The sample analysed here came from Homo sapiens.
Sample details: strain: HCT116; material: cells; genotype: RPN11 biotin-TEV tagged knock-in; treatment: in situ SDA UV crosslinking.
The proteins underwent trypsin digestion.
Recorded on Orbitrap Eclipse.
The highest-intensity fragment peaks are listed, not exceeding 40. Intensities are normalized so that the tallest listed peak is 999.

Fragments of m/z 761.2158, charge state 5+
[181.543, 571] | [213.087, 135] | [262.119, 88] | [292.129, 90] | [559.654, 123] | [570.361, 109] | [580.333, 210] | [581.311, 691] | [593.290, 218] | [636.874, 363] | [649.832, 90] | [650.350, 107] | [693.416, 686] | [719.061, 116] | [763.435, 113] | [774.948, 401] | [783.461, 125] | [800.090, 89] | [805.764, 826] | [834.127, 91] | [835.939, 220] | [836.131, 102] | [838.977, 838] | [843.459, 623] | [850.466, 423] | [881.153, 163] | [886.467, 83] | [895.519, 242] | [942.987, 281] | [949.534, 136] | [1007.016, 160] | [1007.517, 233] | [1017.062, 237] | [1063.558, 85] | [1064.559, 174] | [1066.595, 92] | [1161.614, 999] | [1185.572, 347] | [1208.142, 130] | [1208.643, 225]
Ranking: none found